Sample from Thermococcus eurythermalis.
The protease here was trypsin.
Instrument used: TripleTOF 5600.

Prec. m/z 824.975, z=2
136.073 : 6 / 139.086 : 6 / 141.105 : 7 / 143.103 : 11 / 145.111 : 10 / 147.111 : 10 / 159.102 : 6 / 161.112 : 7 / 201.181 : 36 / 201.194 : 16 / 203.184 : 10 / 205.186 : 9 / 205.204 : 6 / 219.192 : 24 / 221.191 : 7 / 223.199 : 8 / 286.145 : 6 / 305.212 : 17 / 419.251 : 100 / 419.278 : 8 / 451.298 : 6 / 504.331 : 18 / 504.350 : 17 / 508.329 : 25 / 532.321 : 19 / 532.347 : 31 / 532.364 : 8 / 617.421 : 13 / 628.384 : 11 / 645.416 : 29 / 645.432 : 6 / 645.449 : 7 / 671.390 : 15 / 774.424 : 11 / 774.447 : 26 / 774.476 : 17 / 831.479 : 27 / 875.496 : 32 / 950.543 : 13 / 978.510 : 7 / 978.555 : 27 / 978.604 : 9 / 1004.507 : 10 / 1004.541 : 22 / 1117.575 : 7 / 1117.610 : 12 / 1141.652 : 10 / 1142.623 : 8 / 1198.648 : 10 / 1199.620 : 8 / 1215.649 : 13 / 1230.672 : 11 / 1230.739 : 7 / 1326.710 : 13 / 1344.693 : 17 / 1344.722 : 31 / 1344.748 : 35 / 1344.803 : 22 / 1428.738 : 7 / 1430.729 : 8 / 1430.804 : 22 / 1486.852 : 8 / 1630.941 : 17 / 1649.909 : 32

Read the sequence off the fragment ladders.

Charge 2+ and m/z 824.975 put the neutral mass of the precursor at 1647.935 Da.

y ladder, starting at 19.018 for water plus a proton, read from the C-terminus:
y2 508.329: +489.311 = a gap (could be G + K(+304.21), in either order)
y3 671.390: +163.061 = Y
y5 875.496: +204.106 = a gap (could be F + G, in either order)
y6 1004.541: +129.045 = E
y7 1117.610: +113.069 = L/I
Intact peptide (MH+) less the final y ion: 531.33 = a gap (could be A + R, or L/I + N, or Q + V, after taking off the terminal +304.21, in either order)

Reading from the N-terminal end, the b series starts at a proton (1.007):
b1 419.251: +418.244 = N with the terminal +304.21
b2 532.347: +113.096 = L/I
b3 645.432: +113.085 = L/I
b4 774.476: +129.044 = E
b5 831.479: +57.003 = G
b6 978.555: +147.076 = F
b8 1198.648: +220.093 = a gap (could be G + Y, in either order)
Delta (MH+ - H2O - last b): 432.28 = K(+304.21)

The complement of y 508.329 lies 57.03 from b 1198.648: G

The matched peptide reads (+304.21)-NLLEGFYGK(+304.21) and has a calculated mass of 1647.945 Da. Note that the steps do not separate L from I.

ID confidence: confident, 99%
Fragment assignments: y2 (508.329), y3 (671.390), y5 (875.496), y6 (1004.541), y7 (1117.610), y8 (1230.672), b1 (419.251), b2 (532.347), b3 (645.432), b4 (774.476), b5 (831.479), b6 (978.555), b7 (1141.652), b8 (1198.648), b3-NH3 (628.384), a2 (504.350), a3 (617.421), immonium Y (136.073), intact tag (305.212)